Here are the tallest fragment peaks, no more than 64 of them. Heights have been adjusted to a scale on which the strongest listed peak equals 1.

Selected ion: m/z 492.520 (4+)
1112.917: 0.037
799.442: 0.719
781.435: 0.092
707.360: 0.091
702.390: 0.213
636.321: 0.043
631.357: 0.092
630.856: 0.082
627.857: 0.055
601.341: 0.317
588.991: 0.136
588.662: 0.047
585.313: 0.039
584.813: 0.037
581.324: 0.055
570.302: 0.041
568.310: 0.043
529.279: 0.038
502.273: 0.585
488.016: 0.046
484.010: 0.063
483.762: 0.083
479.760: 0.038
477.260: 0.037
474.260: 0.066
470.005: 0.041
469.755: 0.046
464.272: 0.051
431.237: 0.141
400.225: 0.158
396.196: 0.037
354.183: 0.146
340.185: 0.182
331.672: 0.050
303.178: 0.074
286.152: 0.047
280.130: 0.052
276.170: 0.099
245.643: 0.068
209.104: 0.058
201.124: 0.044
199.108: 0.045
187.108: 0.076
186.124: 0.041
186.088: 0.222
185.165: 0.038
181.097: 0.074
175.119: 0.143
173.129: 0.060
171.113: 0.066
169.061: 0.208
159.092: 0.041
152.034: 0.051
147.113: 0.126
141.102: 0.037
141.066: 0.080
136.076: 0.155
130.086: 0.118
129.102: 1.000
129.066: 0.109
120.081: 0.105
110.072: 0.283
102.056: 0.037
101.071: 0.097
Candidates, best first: {"GQQK[Carbamidomethyl]AHVSFKPTVAQQR": "likely"}
Assignments: 101.07 = imm(Q), 110.07 = imm(H), 120.08 = imm(F), 169.06 = b2-NH3, 171.11 = int(VA), 173.13 = int(TV-CO), 175.12 = y1, 181.10 = int(PT-H2O), 186.09 = b2, 187.11 = int(VS), 199.11 = int(PT), 201.12 = int(TV), 209.10 = int(AH), 276.17 = int(FK), 286.15 = a3, 303.18 = y2, 354.18 = b6 2+, 400.23 = y7 2+, 431.24 = y3, 464.27 = y8 2+, 488.02 = prec-H2O 4+, 502.27 = y4, 570.30 = b5, 581.32 = y10 2+, 584.81 = b10 2+, 585.31 = b10 2+ isotope, 601.34 = y5, 630.86 = y11 2+, 631.36 = y11 2+ isotope, 702.39 = y6, 707.36 = b6, 781.44 = y7-H2O, 799.44 = y7

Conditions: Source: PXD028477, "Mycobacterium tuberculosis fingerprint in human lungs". Species in the dataset: Homo sapiens and Mycobacterium tuberculosis H37Rv. The sample: material: exhaled breath condensate; extract: total protein, trypsin digest. enzyme=trypsin. The measurements were made on Q Exactive HF-X.